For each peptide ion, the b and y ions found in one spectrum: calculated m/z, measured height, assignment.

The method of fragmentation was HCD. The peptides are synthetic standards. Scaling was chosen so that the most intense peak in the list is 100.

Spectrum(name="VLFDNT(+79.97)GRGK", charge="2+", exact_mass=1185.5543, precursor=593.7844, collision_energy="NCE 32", mz_array=[147.113,204.134,213.160,356.661,360.235,417.257,475.255,487.708,544.250,589.298,712.314,827.341,974.409,1087.493], intensity_array=[16,8,99,4,8,42,8,82,61,3,27,45,100,9], ann=["y(1)","y(2)","b(2)","y(6)^2+","y(3)","y(4)","b(4)","y(8)^2+","y(9)^2+","b(5)","y(6)","y(7)","y(8)","y(9)"])

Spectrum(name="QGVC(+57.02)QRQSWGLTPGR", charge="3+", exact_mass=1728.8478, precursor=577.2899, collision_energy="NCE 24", mz_array=[165.100,175.119,186.087,215.624,272.166,285.156,329.193,365.177,393.716,430.241,472.722,543.325,565.762,579.312,594.272,600.346,643.342,701.338,723.357,772.891,786.426,801.402,873.458], intensity_array=[3,3,8,3,5,14,32,5,11,35,5,19,22,22,5,100,19,3,68,24,19,22,8], ann=["y(3)^2+","y(1)","b(2)","y(4)^2+","y(5)^2+","b(3)","y(3)","b(6)^2+","y(7)^2+","y(4)","b(8)^2+","y(5)","b(9)^2+","y(10)^2+","b(10)^2+","y(6)","y(11)^2+","b(12)^2+","y(12)^2+","y(13)^2+","y(7)","y(14)^2+","y(8)"])

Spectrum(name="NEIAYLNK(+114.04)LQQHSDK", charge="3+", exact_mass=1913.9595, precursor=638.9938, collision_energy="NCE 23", mz_array=[147.113,244.093,349.172,357.177,428.214,486.231,530.775,549.289,606.310,614.289,662.852,715.375,742.348,744.384,779.902,836.444,855.432,884.934,900.966,1211.613], intensity_array=[2,40,1,18,5,1,1,1,7,2,12,1,3,29,100,98,3,2,5,1], ann=["y(1)","b(2)","y(3)","b(3)","b(4)","y(4)","b(8)^2+","y(8)^2+","y(9)^2+","y(5)","y(10)^2+","b(11)^2+","y(6)","y(11)^2+","y(12)^2+","y(13)^2+","y(7)","b(14)^2+","y(14)^2+","y(9)"])

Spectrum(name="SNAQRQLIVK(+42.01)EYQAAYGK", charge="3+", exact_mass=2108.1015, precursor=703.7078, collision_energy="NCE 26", mz_array=[147.113,202.082,204.134,343.172,367.198,399.714,438.235,456.257,509.272,550.275,590.844,599.809,637.330,655.365,685.338,798.422,800.394,800.926,836.444,911.506,919.002,929.436,954.521,1010.574,1099.542,1180.680,1198.610], intensity_array=[5,17,28,8,27,37,16,22,28,31,17,28,25,9,30,59,65,7,23,90,15,82,48,58,100,7,73], ann=["y(1)","b(2)","y(2)","b(6)^2+","y(3)","b(7)^2+","y(4)","b(8)^2+","y(5)","y(9)^2+","b(10)^2+","y(10)^2+","y(6)","b(11)^2+","b(6)","b(7)","y(7)","b(13)^2+","b(14)^2+","b(8)","y(15)^2+","y(8)","y(16)^2+","b(9)","y(9)","b(10)","y(10)"])

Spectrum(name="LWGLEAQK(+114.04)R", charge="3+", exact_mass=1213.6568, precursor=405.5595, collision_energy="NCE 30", mz_array=[175.119,300.171,308.680,357.192,373.201,417.257,429.743,458.254,470.276,545.315,551.294,599.319,616.353,745.395,858.479,915.501], intensity_array=[31,31,6,32,5,50,15,6,6,59,4,20,100,84,22,29], ann=["y(1)","b(2)","y(4)^2+","b(3)","y(5)^2+","y(2)","y(6)^2+","y(7)^2+","b(4)","y(3)","y(8)^2+","b(5)","y(4)","y(5)","y(6)","y(7)"])

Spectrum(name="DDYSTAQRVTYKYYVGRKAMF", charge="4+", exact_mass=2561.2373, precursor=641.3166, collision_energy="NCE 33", mz_array=[166.086,231.061,297.127,355.194,394.124,404.729,481.157,486.260,496.259,567.792,594.656,631.839,637.342,652.360,661.021,694.703,709.381,713.371,723.714,732.367,763.895,778.068,808.450,813.429,816.411,891.480,955.509,971.513,991.027,1041.551,1085.067,1134.576], intensity_array=[55,94,13,2,13,7,4,12,5,24,3,10,10,2,18,38,37,5,100,1,4,39,39,3,4,2,4,37,5,6,7,17], ann=["y(1)","b(2)","y(2)","y(6)^2+","b(3)","y(7)^2+","b(4)","y(8)^2+","y(4)","y(9)^2+","y(14)^3+","y(10)^2+","y(15)^3+","y(5)","y(16)^3+","y(17)^3+","y(6)","y(11)^2+","y(18)^3+","b(18)^3+","y(12)^2+","y(19)^3+","y(7)","y(13)^2+","y(20)^3+","y(14)^2+","y(15)^2+","y(8)","y(16)^2+","y(17)^2+","y(18)^2+","y(9)"])

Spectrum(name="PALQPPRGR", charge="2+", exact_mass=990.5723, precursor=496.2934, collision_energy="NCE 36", mz_array=[169.097,175.119,232.140,282.181,291.677,355.706,410.240,412.248,447.767,485.294,582.347,710.406,823.490,894.527], intensity_array=[96,36,5,52,26,11,20,27,18,3,100,18,12,11], ann=["b(2)","y(1)","y(2)","b(3)","y(5)^2+","y(6)^2+","b(4)","y(7)^2+","y(8)^2+","y(4)","y(5)","y(6)","y(7)","y(8)"])

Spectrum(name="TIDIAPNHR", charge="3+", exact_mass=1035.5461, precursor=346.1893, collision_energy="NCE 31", mz_array=[175.119,215.139,262.140,297.659,312.178,330.166,411.714,426.221,523.274,594.311,707.395,822.422], intensity_array=[39,9,48,24,10,7,1,19,100,67,4,5], ann=["y(1)","b(2)","y(4)^2+","y(5)^2+","y(2)","b(3)","y(7)^2+","y(3)","y(4)","y(5)","y(6)","y(7)"])

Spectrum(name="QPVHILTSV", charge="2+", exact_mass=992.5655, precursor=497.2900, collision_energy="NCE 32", mz_array=[118.086,205.118,306.166,325.187,462.246,575.330,688.414,789.462,876.494], intensity_array=[52,100,16,1,5,7,5,2,3], ann=["y(1)","y(2)","y(3)","b(3)","b(4)","b(5)","b(6)","b(7)","b(8)"])

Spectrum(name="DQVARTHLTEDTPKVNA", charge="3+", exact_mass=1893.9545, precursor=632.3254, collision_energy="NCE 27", mz_array=[204.098,244.093,303.166,343.161,404.707,461.249,511.773,528.314,576.294,629.362,633.807,671.347,684.331,732.857,741.389,744.389,776.908,796.905,808.406,826.442,846.439,873.431,903.461,974.479], intensity_array=[30,70,10,10,90,100,60,40,30,30,60,10,60,10,30,30,40,40,60,60,30,30,10,60], ann=["y(2)","b(2)","y(3)","b(3)","b(7)^2+","b(8)^2+","b(9)^2+","y(5)","b(10)^2+","y(6)","b(11)^2+","b(6)","b(12)^2+","b(13)^2+","y(13)^2+","y(7)","y(14)^2+","b(14)^2+","b(7)","y(15)^2+","b(15)^2+","y(8)","b(16)^2+","y(9)"])

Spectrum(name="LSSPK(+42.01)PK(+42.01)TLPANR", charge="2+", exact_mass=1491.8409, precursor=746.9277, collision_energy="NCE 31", mz_array=[175.119,457.252,469.775,554.827,555.314,570.336,603.354,646.870,671.383,841.489,938.542,1108.647,1205.700,1292.732], intensity_array=[2,16,23,8,4,5,39,8,8,3,100,5,11,2], ann=["y(1)","y(4)","y(8)^2+","y(9)^2+","b(5)","y(5)","y(10)^2+","y(11)^2+","y(6)","y(7)","y(8)","y(9)","y(10)","y(11)"])

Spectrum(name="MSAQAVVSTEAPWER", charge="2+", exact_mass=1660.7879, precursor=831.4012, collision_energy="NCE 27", mz_array=[175.119,219.080,290.117,304.162,418.175,489.213,490.241,587.294,588.281,658.331,687.349,774.381,787.373,888.421,975.453,1074.521,1075.509,1173.590,1244.627,1372.686,1443.723], intensity_array=[5,6,4,1,12,17,1,27,18,26,8,2,12,21,85,100,14,51,33,4,1], ann=["y(1)","b(2)","b(3)","y(2)","b(4)","b(5)","y(3)","y(4)","b(6)","y(5)","b(7)","b(8)","y(6)","y(7)","y(8)","y(9)","b(11)","y(10)","y(11)","y(12)","y(13)"])

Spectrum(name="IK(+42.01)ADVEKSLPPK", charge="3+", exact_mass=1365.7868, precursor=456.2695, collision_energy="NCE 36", mz_array=[147.113,171.113,244.166,284.197,341.218,355.234,399.740,449.274,454.302,457.253,470.261,506.787,513.795,541.334,542.306,569.329,627.359,669.429,698.372,798.472,913.499,1012.567,1083.604], intensity_array=[17,5,52,27,100,6,3,3,3,6,12,1,2,9,4,4,5,8,4,16,7,5,2], ann=["y(1)","y(3)^2+","y(2)","b(2)","y(3)","b(3)","y(7)^2+","y(8)^2+","y(4)","b(8)^2+","b(4)","y(9)^2+","b(9)^2+","y(5)","y(10)^2+","b(5)","y(11)^2+","y(6)","b(6)","y(7)","b(8)","y(9)","y(10)"])